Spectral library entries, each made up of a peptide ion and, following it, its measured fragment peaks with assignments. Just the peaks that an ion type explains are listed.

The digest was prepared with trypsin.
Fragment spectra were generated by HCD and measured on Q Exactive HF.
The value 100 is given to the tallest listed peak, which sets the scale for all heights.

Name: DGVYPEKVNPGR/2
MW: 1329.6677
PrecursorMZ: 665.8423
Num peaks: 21
136.076 23 imm Y
173.056 3 b2
199.107 3 int PE-CO
227.102 5 int PE
244.129 18 a3
272.124 46 b3
329.193 9 y3
355.197 5 int PEK
390.163 3 int YPE
443.235 10 y4
448.751 14 y8++
454.265 2 int PEKV
530.285 4 y9++
542.307 15 y5
568.313 3 int PEKVN
661.286 2 b6
670.400 13 y6
799.442 12 y7
879.469 3 y8-NH3
896.495 100 y8
1059.557 14 y9
Confidence: secure, 99%

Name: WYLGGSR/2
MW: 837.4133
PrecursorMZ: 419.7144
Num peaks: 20
86.097 18 imm L/I
112.087 3 imm R-NH3
136.076 12 imm Y
158.093 9 y1-NH3
159.092 85 imm W
171.111 3 int LG
175.119 23 y1
202.082 3 int GGS
245.126 5 y2-NH3
262.151 3 y2
302.145 7 y3-NH3
319.174 4 y3
322.156 52 a2
350.150 9 b2
359.166 13 y4-NH3
376.194 62 y4
472.252 9 y5-NH3
489.278 100 y5
635.316 3 y6-NH3
652.343 47 y6
Confidence: secure, 99%